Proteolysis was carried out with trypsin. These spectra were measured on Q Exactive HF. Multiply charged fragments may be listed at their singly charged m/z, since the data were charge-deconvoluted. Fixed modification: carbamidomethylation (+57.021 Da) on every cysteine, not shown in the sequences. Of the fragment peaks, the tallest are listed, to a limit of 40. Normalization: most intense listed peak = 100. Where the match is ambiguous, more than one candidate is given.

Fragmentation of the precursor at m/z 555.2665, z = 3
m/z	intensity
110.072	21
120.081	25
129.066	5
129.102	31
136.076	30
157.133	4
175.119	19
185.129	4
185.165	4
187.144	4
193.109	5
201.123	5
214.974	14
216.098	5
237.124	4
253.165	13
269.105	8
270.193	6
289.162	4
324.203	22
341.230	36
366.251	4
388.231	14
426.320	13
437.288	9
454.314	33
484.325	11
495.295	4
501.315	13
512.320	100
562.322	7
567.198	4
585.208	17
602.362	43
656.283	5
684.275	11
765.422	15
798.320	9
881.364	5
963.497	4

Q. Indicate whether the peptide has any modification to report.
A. Nope.

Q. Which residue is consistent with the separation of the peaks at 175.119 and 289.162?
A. The peaks are 114.043 apart, matching asparagine (N) with residue mass 114.043.

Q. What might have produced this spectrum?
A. HMDGSGVNTYTLVNR (99%)

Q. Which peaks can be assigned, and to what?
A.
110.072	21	immonium H
120.081	25	n/a
129.066	5	n/a
129.102	31	n/a
136.076	30	immonium Y
157.133	4	n/a
175.119	19	y1
185.129	4	n/a
185.165	4	n/a
187.144	4	n/a
193.109	5	n/a
201.123	5	n/a
214.974	14	n/a
216.098	5	n/a
237.124	4	n/a
253.165	13	n/a
269.105	8	b2
270.193	6	n/a
289.162	4	y2
324.203	22	n/a
341.230	36	n/a
366.251	4	n/a
388.231	14	y3
426.320	13	n/a
437.288	9	n/a
454.314	33	n/a
484.325	11	n/a
495.295	4	n/a
501.315	13	y4
512.320	100	n/a
562.322	7	n/a
567.198	4	b6-H2O
585.208	17	b6
602.362	43	y5
656.283	5	a7
684.275	11	b7
765.422	15	y6
798.320	9	b8
881.364	5	b9-H2O
963.497	4	y8-NH3

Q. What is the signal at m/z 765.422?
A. At m/z 765.422 the ion is y6, which denotes the last 6 residues (YTLVNR), charge 1+.

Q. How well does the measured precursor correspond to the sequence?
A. The error is -0.4 ppm, given a calculated m/z of 555.2667.

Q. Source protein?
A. Catalase (LOC100826491, I1HA44), residues 201 to 215.

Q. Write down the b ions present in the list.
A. b2, b6, b7 and b8.